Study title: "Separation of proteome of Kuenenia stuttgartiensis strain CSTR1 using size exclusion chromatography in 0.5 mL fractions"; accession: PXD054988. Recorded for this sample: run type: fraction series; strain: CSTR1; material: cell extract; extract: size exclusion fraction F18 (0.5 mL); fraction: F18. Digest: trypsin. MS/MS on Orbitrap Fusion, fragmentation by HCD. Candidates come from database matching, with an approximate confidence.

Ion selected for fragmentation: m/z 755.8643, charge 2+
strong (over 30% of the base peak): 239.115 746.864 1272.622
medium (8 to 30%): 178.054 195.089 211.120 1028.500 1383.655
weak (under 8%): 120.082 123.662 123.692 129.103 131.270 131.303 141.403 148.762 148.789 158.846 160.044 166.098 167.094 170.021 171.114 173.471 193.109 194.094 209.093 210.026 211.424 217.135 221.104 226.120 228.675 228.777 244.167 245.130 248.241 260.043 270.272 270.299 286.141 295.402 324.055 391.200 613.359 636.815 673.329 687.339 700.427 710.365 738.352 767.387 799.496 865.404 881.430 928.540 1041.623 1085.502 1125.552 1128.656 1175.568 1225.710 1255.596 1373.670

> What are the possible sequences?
{"HTPFFNGYRPQF": 0.99}

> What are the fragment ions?
391.200 (y3 +PQF) | 710.365 (y5 +YR) | 767.387 (y6 +G) | 881.430 (y7 +N) | 1028.500 (y8 +F) | 1175.568 (y9 +F) | 1272.622 (y10 +P) | 636.815 (y10++) | 1373.670 (y11 +T) | 687.339 (y11++) | 239.115 (b2 +HT) | 673.329 (b11++) | 1255.596 (y10-NH3) | 221.104 (b2-H2O) | 211.120 (a2) | 746.864 (parent-H2O++) | 217.135 (int PF-CO) | 226.120 (int PQ) | 245.130 (int PF) | 120.082 (F immonium)

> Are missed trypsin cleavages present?
Missed cleavages: none.

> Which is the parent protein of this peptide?
Elongation factor Tu (tufA, Q1Q123, Kuenenia stuttgartiensis), residues 326 to 337 (not unique: other genes encoding it, 1).

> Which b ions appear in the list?
b2 and b11.

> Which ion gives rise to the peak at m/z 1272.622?
The m/z 1272.622 peak is y10, meaning the last 10 residues (PFFNGYRPQF), charge 1+.